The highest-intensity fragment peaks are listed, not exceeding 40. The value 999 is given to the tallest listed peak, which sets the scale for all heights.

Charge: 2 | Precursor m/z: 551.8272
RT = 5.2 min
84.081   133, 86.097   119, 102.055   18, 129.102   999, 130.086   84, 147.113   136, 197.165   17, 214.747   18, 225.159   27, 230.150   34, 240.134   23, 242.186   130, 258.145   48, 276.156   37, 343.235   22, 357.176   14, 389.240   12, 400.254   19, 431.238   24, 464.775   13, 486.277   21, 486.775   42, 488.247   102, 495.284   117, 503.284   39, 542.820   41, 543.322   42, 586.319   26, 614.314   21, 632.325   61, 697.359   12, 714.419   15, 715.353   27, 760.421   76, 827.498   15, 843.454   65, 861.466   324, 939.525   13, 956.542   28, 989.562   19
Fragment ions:
ion	m/z
y1 +K	147.113
y2 +E	276.156
y3 +L	389.240
y4 +N	503.284
y5 +E	632.325
y6 +K	760.421
y7 +T	861.466
y7^2	431.238
y8 +K	989.562
y8^2	495.284
b2 +LK	242.186
b3 +T	343.235
b6 +KEN	714.419
b7 +L	827.498
b8 +E	956.542
y1-H2O	129.102
y1-NH3	130.086
y2-H2O	258.145
y5-H2O	614.314
y7-H2O	843.454
y8-H2O^2	486.277
y8-NH3^2	486.775
b2-NH3	225.159
b8-NH3	939.525
prec-H2O^2	542.820
internal KT	230.150
internal ENL	357.176
immonium K-NH3	84.081
immonium L/I	86.097
immonium E	102.055
prec-H2O^2 M+1	543.322
Sequence: LKTKENLEK
Chance of being right: 99%
Modified residues: none
Monoisotopic mass: 1101.6394 Da
Mass error: +0.4 ppm
Bond coverage: 8 of 8
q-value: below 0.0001
Protein's organism: Rattus norvegicus
Precursor neutral mass: 1101.640 Da
Order not fixed by the main ion series: none

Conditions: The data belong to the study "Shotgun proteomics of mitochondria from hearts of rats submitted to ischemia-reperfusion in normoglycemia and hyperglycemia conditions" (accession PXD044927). The sample derives from Rattus norvegicus. The sample was digested using trypsin. MS used: Q Exactive HF.